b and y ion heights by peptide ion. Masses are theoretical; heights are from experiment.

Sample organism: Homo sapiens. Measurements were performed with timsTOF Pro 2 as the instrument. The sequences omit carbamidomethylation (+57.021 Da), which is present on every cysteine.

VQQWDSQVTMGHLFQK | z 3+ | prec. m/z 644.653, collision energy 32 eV
-----
* 228.1343|0.67 "b2"
* 275.1714|0.43 "y2"
* 336.6950|0.69 "y5(2+)"
* 356.1928|0.67 "b3"
* 365.2057|0.15 "y6(2+)"
* 422.2398|0.35 "y3"
* 481.2498|0.88 "y8(2+)"
* 530.7841|0.47 "y9(2+)"
* 535.3239|1.00 "y4"
* 542.2722|0.56 "b4"
* 638.3293|0.71 "y11(2+)"
* 657.2991|0.51 "b5"
* 672.3828|0.48 "y5"
* 695.8428|0.80 "y12(2+)"
* 729.4042|0.60 "y6"
* 744.3311|0.68 "b6"
* 788.8824|0.56 "y13(2+)"
* 852.9117|0.63 "y14(2+)"
* 860.4447|0.35 "y7"
* 916.9410|0.27 "y15(2+)"
* 961.4924|0.84 "y8"
* 1060.5608|0.15 "y9"
* 1188.6194|0.44 "y10"
* 1275.6514|0.28 "y11"
* 1390.6783|0.13 "y12"
-----

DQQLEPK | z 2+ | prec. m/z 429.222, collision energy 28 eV
-----
* 244.0928|0.48 "b2"
* 244.1656|0.60 "y2"
* 372.1514|1.00 "b3"
* 373.2082|0.41 "y3"
* 485.2354|0.40 "b4"
* 486.2922|0.83 "y4"
* 614.3508|0.64 "y5"
* 742.4094|0.10 "y6"
-----

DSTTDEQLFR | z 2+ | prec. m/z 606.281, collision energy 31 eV
-----
* 203.0663|0.56 "b2"
* 304.1139|0.08 "b3"
* 322.1874|0.69 "y2"
* 405.1616|0.18 "b4"
* 435.2714|0.58 "y3"
* 520.1885|0.31 "b5"
* 563.3300|0.35 "y4"
* 649.2311|0.22 "b6"
* 692.3726|0.24 "y5"
* 777.2897|0.30 "b7"
* 807.3995|1.00 "y6"
* 890.3738|0.22 "b8"
* 908.4472|0.98 "y7"
* 1009.4949|0.28 "y8"
-----

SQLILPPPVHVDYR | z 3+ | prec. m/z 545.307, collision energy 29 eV
-----
* 216.0979|0.40 "b2"
* 329.1819|0.68 "b3"
* 338.1823|0.39 "y2"
* 345.1719|0.34 "y5(2+)"
* 442.2660|0.24 "b4"
* 443.2325|0.24 "y7(2+)"
* 453.2092|0.14 "y3"
* 491.7589|0.62 "y8(2+)"
* 540.2853|1.00 "y9(2+)"
* 552.2776|0.26 "y4"
* 555.3501|0.21 "b5"
* 596.8273|0.24 "y10(2+)"
* 689.3365|0.23 "y5"
* 709.9114|0.16 "y12(2+)"
* 885.4577|0.21 "y7"
* 982.5105|0.19 "y8"
* 1079.5632|0.15 "y9"
-----

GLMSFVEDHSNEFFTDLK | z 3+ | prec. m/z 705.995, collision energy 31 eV
-----
* 260.1969|0.25 "y2"
* 302.1533|0.30 "b3"
* 375.2238|0.06 "y3"
* 389.1853|0.28 "b4"
* 476.2715|0.30 "y4"
* 536.2537|0.14 "b5"
* 619.2960|0.26 "y10(2+)"
* 623.3399|0.12 "y5"
* 635.3221|0.17 "b6"
* 676.8095|0.26 "y11(2+)"
* 741.3308|0.33 "y12(2+)"
* 764.3647|0.13 "b7"
* 770.4083|0.22 "y6"
* 790.8650|0.19 "y13(2+)"
* 864.3992|0.39 "y14(2+)"
* 899.4509|0.18 "y7"
* 907.9152|1.00 "y15(2+)"
* 973.4355|0.16 "y16(2+)"
* 1100.5259|0.15 "y9"
* 1237.5848|0.06 "y10"
-----

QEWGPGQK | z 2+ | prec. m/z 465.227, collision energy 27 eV
-----
* 258.1085|0.27 "b2"
* 332.1928|0.75 "y3"
* 429.2456|0.96 "y4"
* 444.1878|0.52 "b3"
* 486.2671|0.88 "y5"
* 655.2834|0.28 "b6"
* 672.3464|1.00 "y6"
* 801.3890|0.46 "y7"
-----